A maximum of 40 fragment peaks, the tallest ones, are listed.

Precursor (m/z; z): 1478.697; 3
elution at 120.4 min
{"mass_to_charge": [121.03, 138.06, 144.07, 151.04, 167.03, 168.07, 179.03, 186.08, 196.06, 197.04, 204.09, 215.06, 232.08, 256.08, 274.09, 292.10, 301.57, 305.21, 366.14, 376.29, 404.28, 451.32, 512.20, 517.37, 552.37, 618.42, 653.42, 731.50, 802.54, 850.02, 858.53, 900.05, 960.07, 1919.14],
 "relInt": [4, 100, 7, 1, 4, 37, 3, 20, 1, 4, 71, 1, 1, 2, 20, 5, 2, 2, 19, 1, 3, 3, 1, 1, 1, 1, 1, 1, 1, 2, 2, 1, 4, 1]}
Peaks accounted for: 451.32 y1 | 552.37 y2 | 653.42 y3 | 404.28 b1 | 517.37 b2 | 618.42 b3 | 731.50 b4 | 802.54 b5 | 376.29 a1 | 138.06 HexNAc fragment oxonium | 144.07 HexNAc fragment oxonium | 168.07 HexNAc-2H2O oxonium | 186.08 HexNAc-H2O oxonium | 204.09 HexNAc oxonium | 366.14 HexHexNAc oxonium | 858.53 Y0++ | 960.07 Y1++ | 1919.14 Y1 | 305.21 whole tag
Best candidate: [TMTpro]-VLTLANFTTK[TMTpro] carrying about 2718 Da of N-glycan of unsettled composition
Probability: 90%
Observed mass: 4433.069 Da

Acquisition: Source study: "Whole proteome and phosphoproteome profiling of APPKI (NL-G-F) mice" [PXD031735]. The sample originates from Mus musculus. Sample conditions: material: brain. Peptides were generated by digestion with trypsin. Fragment spectra were generated by HCD and measured on Q Exactive HF.